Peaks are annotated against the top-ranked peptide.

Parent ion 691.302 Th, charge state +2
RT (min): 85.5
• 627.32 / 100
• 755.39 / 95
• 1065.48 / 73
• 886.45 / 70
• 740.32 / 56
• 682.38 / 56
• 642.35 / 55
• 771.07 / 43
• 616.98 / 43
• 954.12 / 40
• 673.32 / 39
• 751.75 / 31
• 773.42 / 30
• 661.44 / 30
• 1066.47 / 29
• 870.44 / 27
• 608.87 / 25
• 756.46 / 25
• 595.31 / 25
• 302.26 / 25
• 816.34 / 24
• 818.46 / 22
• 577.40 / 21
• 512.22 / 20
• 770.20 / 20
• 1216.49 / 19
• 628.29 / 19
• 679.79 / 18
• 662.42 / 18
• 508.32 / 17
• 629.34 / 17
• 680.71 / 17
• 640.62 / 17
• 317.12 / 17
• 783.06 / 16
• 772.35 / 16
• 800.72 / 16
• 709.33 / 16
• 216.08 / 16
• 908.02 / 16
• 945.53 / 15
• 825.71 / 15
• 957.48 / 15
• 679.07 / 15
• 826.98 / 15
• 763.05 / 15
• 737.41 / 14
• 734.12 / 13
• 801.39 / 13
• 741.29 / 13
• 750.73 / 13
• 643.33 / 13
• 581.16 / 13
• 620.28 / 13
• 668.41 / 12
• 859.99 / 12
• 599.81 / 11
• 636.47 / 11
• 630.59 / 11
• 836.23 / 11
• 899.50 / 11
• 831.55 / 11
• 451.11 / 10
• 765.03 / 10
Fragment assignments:
512.22	y5+
627.32	y6+
740.32	y7+
1065.48	y10+
216.08	b2+
317.12	b3+
642.35	b6+
755.39	b7+
870.44	b8+
957.48	b9+
1216.49	b12+
737.41	b7-H2O+
682.38	p-H2O++
628.29	y6+ isotope
643.33	b6+ isotope
741.29	y7+ isotope
756.46	b7+ isotope
1066.47	y10+ isotope
Leading candidate: NTTPPMLDSDGSF [99%]
Mods: none
Chemical formula: C58H88N14O23S
Theoretical neutral mass: 1380.5867 Da
Share of listed intensity explained: 42%
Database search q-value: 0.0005
Protein match: Immunoglobulin heavy constant gamma 3 (IGHG3, P01860)
Taxon: Homo sapiens
Neutral mass: 1380.589 Da
Order not fixed by the main ion series: N1-T2, P4-M6, D10-S12

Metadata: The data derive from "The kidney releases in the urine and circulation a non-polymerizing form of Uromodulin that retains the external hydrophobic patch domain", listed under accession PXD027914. The sample is from Homo sapiens. Recorded for this sample: method: Orbitrap Fusion Lumos, chymotrypsin digest, CID. Proteins were proteolysed with chymotrypsin. Fragmentation mode: CID. Fragment masses are of low resolution, good to about 0.5 m/z.